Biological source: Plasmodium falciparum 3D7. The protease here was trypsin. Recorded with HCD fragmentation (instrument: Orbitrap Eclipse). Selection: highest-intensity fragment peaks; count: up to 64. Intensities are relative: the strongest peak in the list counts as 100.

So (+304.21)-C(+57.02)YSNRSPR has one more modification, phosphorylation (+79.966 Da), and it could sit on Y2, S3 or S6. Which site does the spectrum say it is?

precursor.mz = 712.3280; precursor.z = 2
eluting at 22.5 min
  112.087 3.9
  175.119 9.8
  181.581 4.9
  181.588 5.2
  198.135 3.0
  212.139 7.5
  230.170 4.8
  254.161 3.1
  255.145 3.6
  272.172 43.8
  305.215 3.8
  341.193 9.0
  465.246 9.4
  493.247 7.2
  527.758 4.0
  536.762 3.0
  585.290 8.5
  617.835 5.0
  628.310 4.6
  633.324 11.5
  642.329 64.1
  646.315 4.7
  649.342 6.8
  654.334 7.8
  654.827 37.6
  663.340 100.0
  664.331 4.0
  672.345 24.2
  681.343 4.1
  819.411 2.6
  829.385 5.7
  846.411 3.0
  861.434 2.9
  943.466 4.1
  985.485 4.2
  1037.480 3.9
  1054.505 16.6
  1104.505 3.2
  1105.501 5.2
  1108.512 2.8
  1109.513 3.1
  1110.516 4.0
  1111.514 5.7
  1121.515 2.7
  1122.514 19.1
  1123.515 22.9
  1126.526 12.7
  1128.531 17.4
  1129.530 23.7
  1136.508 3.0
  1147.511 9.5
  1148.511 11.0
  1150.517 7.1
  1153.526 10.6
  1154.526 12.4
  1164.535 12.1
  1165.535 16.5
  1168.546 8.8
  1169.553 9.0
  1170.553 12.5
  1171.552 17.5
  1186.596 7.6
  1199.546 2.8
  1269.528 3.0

The modification resides on S6; written in full, (+304.21)-C(+57.02)YSNRS(+79.97)PR. The ion evidence from b5++ at 493.247, b4+ at 829.385 and b5+ at 985.485 matches a modified S6 and not a modification on S3. Putting the modification on S6 matches b5++ at 493.247, b2+ at 628.310 and b4+ at 829.385; putting it on Y2 does not.

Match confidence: confident, 99%
Fragment ions:
mz,ion
175.12,y1+ +R
272.17,y2+ +P
465.25,b1+ +(+304.21)-C(+57.02)
628.31,b2+ +Y
829.39,b4+ +SN
985.49,b5+ +R
493.25,b5++
254.16,y2-H2O+
255.15,y2-NH3+
341.19,y3-H3PO4+
861.43,y7-H3PO4+
1054.51,b6-H3PO4+
527.76,b6-H3PO4++
663.34,prec-H3PO4++
112.09,imm. R-NH3
305.22,cleaved tag